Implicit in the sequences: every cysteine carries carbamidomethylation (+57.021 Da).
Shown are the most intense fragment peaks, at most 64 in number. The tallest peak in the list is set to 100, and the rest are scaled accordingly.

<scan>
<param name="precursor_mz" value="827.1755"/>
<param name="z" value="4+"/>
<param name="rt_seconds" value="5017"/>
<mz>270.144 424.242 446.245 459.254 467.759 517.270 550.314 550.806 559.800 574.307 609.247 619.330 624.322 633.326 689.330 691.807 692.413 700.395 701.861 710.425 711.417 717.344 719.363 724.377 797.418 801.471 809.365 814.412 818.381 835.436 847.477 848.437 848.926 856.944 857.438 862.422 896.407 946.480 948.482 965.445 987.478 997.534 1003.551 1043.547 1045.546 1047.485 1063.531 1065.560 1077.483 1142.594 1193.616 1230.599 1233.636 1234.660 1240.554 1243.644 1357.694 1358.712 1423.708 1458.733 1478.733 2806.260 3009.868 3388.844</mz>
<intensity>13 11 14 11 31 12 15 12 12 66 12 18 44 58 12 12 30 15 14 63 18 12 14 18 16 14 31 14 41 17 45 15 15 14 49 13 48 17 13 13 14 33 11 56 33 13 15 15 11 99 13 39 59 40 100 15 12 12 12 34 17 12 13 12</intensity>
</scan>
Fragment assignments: 574.31 y4, 689.33 y5 +D, 818.38 y6 +E, 946.48 y7 +K, 1045.55 y8 +V, 1142.59 y9 +P, 1243.64 y10 +T, 856.94 y14(2+), 710.43 b6, 847.48 b7 +H, 424.24 b7(2+), 467.76 b8(2+) +S, 633.33 b11(2+) +TTE, 797.42 b14(2+) +VTQ, 848.44 y14-17(2+), 692.41 b6-18, 459.25 b8-17(2+), 559.80 b10-18(2+), 624.32 b11-18(2+), 724.38 b13-18(2+), 1357.69 b24-18(2+)
Assignment: RPELLTHSTTEVTQPRTN(deam)TPVKEDWNVR (40%); or RPELLTHSTTEVTQPRTNTPVKEDWNVR via the M+1 peak (20%); or RPELLTHSTTEVTQPR(cit)TNTPVKEDWNVR (15%); or RPELLTHSTTEVTQ(deam)PRTNTPVKEDWNVR (10%)
Taxon: Homo sapiens; Observed mass: 3304.673 Da

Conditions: organism=Homo sapiens. Sample conditions: material: colon mucosa biopsy; clinical group: rheumatoid arthritis, gastrointestinal healthy; method: label-free LC-MS/MS, Q Exactive Plus, positive DDA. Protease used: trypsin. Method used for fragmentation: HCD.